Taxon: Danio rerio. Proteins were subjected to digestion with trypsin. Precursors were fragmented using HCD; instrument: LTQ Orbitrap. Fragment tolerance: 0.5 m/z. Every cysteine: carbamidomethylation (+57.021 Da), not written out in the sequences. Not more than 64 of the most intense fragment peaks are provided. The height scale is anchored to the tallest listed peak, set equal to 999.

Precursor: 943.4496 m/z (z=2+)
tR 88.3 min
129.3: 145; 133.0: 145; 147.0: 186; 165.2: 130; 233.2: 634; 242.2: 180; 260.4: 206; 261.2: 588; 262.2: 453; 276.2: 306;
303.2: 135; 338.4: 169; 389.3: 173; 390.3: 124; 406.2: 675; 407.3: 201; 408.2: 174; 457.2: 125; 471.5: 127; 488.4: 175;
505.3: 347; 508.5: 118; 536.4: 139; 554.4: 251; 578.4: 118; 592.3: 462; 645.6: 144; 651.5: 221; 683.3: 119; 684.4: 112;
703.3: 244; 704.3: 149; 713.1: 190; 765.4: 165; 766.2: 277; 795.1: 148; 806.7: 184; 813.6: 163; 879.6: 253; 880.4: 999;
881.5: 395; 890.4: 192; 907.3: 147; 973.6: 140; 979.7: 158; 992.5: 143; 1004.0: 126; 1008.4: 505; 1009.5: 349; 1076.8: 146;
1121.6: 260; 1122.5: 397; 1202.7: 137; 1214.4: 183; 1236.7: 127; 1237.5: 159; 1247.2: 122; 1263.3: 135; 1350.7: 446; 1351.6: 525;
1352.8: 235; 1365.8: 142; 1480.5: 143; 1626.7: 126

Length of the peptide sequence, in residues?
15 residues in total.

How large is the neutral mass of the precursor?
The value is 1884.885 Da, the product of (m/z − 1.00728) and 2.

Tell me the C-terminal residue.
Lysine, written K.

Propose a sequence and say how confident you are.
FLFQNDLQCQSVCVK (99%)

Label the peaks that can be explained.
880.4 (y7), 406.2 (y3), 233.2 (a2), 261.2 (b2), 1008.4 (y8), 592.3 (y5), 1350.7 (y11), 881.5 (y7+i), 1009.5 (y8+i), 505.3 (y4), 1121.6 (y9), 703.3 (y6-NH3), 407.3 (y3+i), 147.0 (y1), 389.3 (y3-NH3), 765.4 (b6), 813.6 (y13(2+)), 536.4 (b4), 1236.7 (y10)

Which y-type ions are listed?
y1, y3, y4, y5, y7, y8, y9, y10, y11 and y13.

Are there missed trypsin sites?
None present.